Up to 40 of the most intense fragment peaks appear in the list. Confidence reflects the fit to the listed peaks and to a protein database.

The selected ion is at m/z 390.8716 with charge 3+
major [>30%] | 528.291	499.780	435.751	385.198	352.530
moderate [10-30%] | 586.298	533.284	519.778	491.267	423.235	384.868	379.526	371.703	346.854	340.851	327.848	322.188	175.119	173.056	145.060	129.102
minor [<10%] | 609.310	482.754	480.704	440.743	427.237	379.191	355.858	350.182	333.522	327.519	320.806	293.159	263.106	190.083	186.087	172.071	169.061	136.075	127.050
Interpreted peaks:
352.530,y(8)^3
435.751,y(6)^2
528.291,y(8)^2
385.198,p-NH3^3
499.780,y(7)^2
371.703,y(5)^2
384.868,p-H2O^3
491.267,y(7)-NH3^2
519.778,y(8)-NH3^2
586.298,y(4)
175.119,y(1)
423.235,y(3)
145.060,a(2)
322.188,y(2)
173.056,b(2)
427.237,y(6)-NH3^2
136.075,imm Y
186.087,internal-GQ
333.522,y(7)^3
293.159,b(5)^2
Leading candidate: DGQKRYTFR
Confidence: 0.99
Mods: none; Calculated monoisotopic mass: 1169.5942 Da; Precursor error: -1.0 ppm; Share of listed intensity explained: 74%; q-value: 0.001; Protein match: Cytokine receptor common subunit gamma (IL2RG, P31785); Observed mass: 1169.593 Da; Order not fixed by the main ion series: none

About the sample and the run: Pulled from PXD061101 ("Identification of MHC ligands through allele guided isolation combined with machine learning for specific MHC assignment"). The analysed material came from Homo sapiens. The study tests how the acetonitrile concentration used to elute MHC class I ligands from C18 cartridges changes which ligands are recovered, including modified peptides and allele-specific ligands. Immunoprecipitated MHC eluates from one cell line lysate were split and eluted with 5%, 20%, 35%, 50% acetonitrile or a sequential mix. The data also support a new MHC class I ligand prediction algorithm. Experimental condition: strain: LP-1; material: cell line MHC class I immunopeptides; extract: 35% acetonitrile C18 elution. Protease: none. Instrument and fragmentation method: Q Exactive, HCD.